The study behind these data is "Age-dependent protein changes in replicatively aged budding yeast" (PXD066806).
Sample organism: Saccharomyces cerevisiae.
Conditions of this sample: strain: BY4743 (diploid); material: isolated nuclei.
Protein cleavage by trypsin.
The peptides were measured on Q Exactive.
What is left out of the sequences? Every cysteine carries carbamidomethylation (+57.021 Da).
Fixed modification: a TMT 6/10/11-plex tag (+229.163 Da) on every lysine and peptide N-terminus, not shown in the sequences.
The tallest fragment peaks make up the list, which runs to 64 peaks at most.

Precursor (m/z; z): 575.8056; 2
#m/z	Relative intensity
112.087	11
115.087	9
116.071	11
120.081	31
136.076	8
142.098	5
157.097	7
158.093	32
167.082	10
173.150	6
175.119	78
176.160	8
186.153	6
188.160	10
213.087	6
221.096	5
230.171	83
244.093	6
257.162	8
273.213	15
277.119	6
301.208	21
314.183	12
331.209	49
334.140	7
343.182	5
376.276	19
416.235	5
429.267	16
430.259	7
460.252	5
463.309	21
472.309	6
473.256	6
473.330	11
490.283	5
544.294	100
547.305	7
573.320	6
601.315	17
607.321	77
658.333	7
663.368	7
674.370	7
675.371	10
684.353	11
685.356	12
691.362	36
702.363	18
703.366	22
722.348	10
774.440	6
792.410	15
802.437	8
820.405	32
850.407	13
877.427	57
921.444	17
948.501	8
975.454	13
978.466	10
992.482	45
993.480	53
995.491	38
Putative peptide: AQDFEGVR, probability 99%
Mods: only the fixed ones
Formula: C47[13C]4H80N13[15N]O16
Monoisotopic mass: 1149.5981 Da
Mass error: -1.3 ppm
Explained intensity: 60%
Measured neutral mass: 1149.597 Da
Cleavage: one end was not made by the enzyme
Order not fixed by the main ion series: none
Fragment ions: {"112.087": "imm. R-NH3", "120.081": "imm. F", "157.097": "int. GV", "158.093": "y1-NH3", "175.119": "y1", "230.171": "cleaved tag", "244.093": "int. QD", "257.162": "y2-NH3", "273.213": "a1", "277.119": "int. FE", "301.208": "b1", "314.183": "y3-NH3", "331.209": "y3", "334.140": "int. FEG", "429.267": "b2", "460.252": "y4", "544.294": "b3", "607.321": "y5", "663.368": "a4", "691.362": "b4", "722.348": "y6", "792.410": "a5", "820.405": "b5", "850.407": "y7", "877.427": "b6"}